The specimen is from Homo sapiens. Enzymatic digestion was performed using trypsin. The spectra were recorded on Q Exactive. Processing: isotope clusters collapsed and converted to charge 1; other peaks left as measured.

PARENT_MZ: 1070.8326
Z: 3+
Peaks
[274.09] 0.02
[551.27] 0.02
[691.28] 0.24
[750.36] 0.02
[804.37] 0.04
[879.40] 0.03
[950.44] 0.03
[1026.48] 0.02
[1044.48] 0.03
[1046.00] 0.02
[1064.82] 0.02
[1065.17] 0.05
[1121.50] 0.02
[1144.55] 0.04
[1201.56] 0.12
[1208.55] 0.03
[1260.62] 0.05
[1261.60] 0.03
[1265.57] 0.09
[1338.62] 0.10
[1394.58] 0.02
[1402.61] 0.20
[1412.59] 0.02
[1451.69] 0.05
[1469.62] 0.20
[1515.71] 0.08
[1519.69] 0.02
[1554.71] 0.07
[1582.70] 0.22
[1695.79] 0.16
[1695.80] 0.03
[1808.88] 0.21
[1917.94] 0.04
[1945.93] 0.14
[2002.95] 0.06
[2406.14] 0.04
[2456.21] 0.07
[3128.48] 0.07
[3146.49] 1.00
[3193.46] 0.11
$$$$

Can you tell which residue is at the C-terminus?
It is arginine (R).

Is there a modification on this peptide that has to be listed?
Yes: carbamidomethylation on C9, oxidation on M21 and carbamidomethylation on C25.

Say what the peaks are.
y6 = 691.28, y7 +L = 804.37, y10 +GM[+15.9949]L = 1121.50, y11 +S = 1208.55, y12 +G = 1265.57, y13 +H = 1402.61, y14 +L = 1515.71, b4 = 551.27, b6 +AQ = 750.36, b7 +E = 879.40, b8 +A = 950.44, b12 = 1412.59, b13 +G = 1469.62, b14 +L = 1582.70, b15 +I = 1695.79, b16 +L = 1808.88, b17 +H = 1945.93, b18 +G = 2002.95, b23 2+ = 1260.62, y12-CH4SO = 1201.56, y13-CH4SO = 1338.62, b12-H2O = 1394.58, b23-CH4SO = 2456.21, a14 = 1554.71, a17 = 1917.94, parent-H2O 3+ = 1064.82, parent-NH3 3+ = 1065.17

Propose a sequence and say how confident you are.
RHQEAQEAC[+57.0215]SSQGLILHGSGM[+15.9949]LLPC[+57.0215]GSDR
Chance of being right: 99%
Alternative assignments: none found